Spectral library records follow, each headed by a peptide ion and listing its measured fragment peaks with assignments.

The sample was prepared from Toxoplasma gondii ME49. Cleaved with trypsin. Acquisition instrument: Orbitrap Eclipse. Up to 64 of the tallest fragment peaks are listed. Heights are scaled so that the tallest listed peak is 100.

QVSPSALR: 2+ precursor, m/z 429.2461
83.06 6
84.04 14 imm Q-NH3
84.08 12
86.10 30 imm L/I
88.04 5
101.07 10 a1
110.07 9
129.07 5
129.10 15
130.09 5
138.09 4
143.12 3
147.11 6
155.12 7
157.10 10 internal SP-CO
158.09 4 y1-NH3
159.09 8
167.08 5 internal SP-H2O
175.12 32 y1
181.50 10
182.13 52
183.11 39
185.09 9 internal SP
199.11 5
200.14 32 a2
204.13 10
210.12 17 b2-H2O
211.11 6 b2-NH3
228.13 7 b2
235.12 3
256.13 4 internal PSA
271.17 7 y2-NH3
272.17 41 y5++
288.20 5 y2
297.16 8 b3-H2O
298.14 6 b3-NH3
306.68 4 y6-H2O++
312.18 4
315.17 6 b3
359.24 11 y3
411.23 7
420.24 18 precursor-H2O++
431.23 6
446.27 42 y4
459.23 4
484.29 8
525.31 4 y5-H2O
530.27 6
543.33 64 y5
587.29 4
589.31 6
599.31 17
600.33 15
601.32 3
612.35 7 y6-H2O
613.33 5 y6-NH3
630.36 100 y6
647.35 3
686.36 7
687.38 7
715.35 6
729.43 10 y7
744.42 16
758.39 6
Confidence: confident

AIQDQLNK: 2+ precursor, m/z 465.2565
84.04 11 imm Q-NH3
84.08 11 imm K-NH3
86.10 70 imm L/I
101.07 16 imm Q
110.07 6
120.08 16
129.10 27 y1-H2O
130.09 9 y1-NH3
137.40 2
143.12 5
145.10 2
147.11 18 y1
157.13 100 a2
158.09 2
169.13 2
171.11 2
171.15 2
172.12 3
175.12 5
185.13 13 b2
197.13 2
209.14 2
226.08 2
226.12 7
227.07 5
228.13 2 internal LN
243.15 2 y2-H2O
244.09 14 internal QD
244.13 6 y2-NH3
261.16 19 y2
277.17 3
294.18 8
295.19 15
313.19 2 b3
327.13 2
354.14 3
355.13 21
356.19 2 internal QLN
357.18 4 internal IQD
364.19 11 y6-H2O++
372.15 12 internal QDQ
374.24 12 y3
415.72 8
423.19 3
430.78 2
467.23 4
468.21 4
484.29 3 y4-H2O
485.27 6 y4-NH3
502.30 9 y4
554.18 2
581.27 3
582.26 4
599.28 4
617.33 20 y5
710.35 3
711.34 3
727.38 12 y6-H2O
728.36 29 y6-NH3
728.49 2
731.37 2
733.37 9
745.39 38 y6
757.34 2
Confidence: confident

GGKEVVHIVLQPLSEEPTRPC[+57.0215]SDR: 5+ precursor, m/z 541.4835
110.07 6 imm H
120.08 3
129.10 4
136.08 6
158.09 4 y1-NH3
173.13 3 internal LS-CO
175.12 14 y1
181.52 3
183.15 5
201.12 4 internal LS
217.08 6 internal SE
354.20 10 b7++
410.74 11 b8++
435.20 4
446.28 5
460.27 20 b9++
467.28 3
474.77 3
494.73 34 y8++
502.81 3
512.76 3
516.81 21 b10++
525.33 13
531.31 4
532.27 3
532.78 4
535.61 11
536.25 9
550.75 4
559.26 17 y9++
566.84 3
570.33 3 b6
572.33 7 b11-NH3++
580.84 32 b11++
582.78 4
614.77 3 y10-H2O++
623.78 14 y10++
633.83 4
634.26 8 y5
641.33 6
655.32 6
658.29 4 y11-H2O++
662.80 3
667.29 100 y11++
678.34 6
684.33 13
697.87 3
699.32 5
707.38 7 b7
723.84 5 y12++
724.34 5 y12++ isotope
733.39 7
744.40 3
763.36 3 y13-H2O++
770.35 6
772.36 6 y13++
820.47 5 b8
887.44 5
919.54 5 b9
940.45 5
971.44 4 y8-NH3
1027.48 10
1032.61 4 b10
1159.47 6
Confidence: confident

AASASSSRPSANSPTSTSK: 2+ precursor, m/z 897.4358
129.10 11 y1-H2O
130.09 4 y1-NH3
143.08 5 b2
147.11 11 y1
199.11 4 internal PT
212.10 8 b3-H2O
216.13 6 y2-H2O
230.11 7 b3
234.14 28 y2
268.13 4
283.14 9 b4-H2O
335.19 19 y3
369.18 5
422.22 21 y4
457.20 4 b6-H2O
523.27 4 y5
587.77 6 b13++
620.32 37 y6
660.33 4 y13++
686.83 4 b15++
703.84 4 y14++
707.35 14 y7
718.35 39 b8
747.36 8 y15++
770.01 4
771.86 5 b17-H2O++
782.89 9 y16++
815.37 6 b18-H2O++
821.40 6 y8
826.40 25 y17++
861.92 8 y18++
866.41 6
870.42 5
873.43 5
875.42 10 y9-NH3
879.42 31
882.43 9
888.43 100 precursor-H2O++
892.44 5 y9
902.44 4 b10
945.47 4 a11
973.47 9 b11
1076.52 28 y11
1087.51 28 b12
1146.55 17 a13
1156.53 9 b13-H2O
1174.54 63 b13
1232.60 4
1242.59 4
1319.64 6 y13
1328.62 6
1344.65 12 a15
1372.64 23 b15
1389.65 7 y14-NH3
1406.70 7 y14
1431.68 8 a16
1441.67 4 b16-H2O
1459.67 19 b16
1493.73 12 y15
1532.73 11 a17
1542.70 4 b17-H2O
1560.72 24 b17
1647.75 13 b18
1665.77 7
Confidence: confident

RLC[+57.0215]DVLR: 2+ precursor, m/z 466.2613
84.04 5
84.08 15
86.10 43 imm L/I
89.83 3
102.06 7
110.07 12
112.09 12 imm R-NH3
114.77 3
115.09 12
116.07 6
120.08 15
129.10 20
130.09 6
136.08 6
141.10 3
147.11 8
156.11 4
157.11 7 y1-H2O
158.09 18 y1-NH3
175.10 5
175.12 80 y1
183.15 8
197.13 7
213.16 3 internal VL
225.17 13
226.16 3
241.08 3
271.18 11 y2-NH3
308.66 6
387.27 65 y3
389.15 3 internal LC[+57.0215]D
420.76 5
430.23 4 b3
436.74 7
445.25 4
456.24 4
457.26 6 precursor-H2O++
457.75 96 precursor-NH3++
473.26 10
502.30 4 y4
528.22 32 b4-NH3
545.25 100 b4
591.33 5
600.35 5
627.29 9 b5-NH3
644.32 52 b5
662.33 20 y5
689.38 6
729.41 24 a6
740.37 8 b6-NH3
757.40 26 b6
775.41 33 y6
785.40 6
855.44 4
872.46 11
895.02 4
Confidence: confident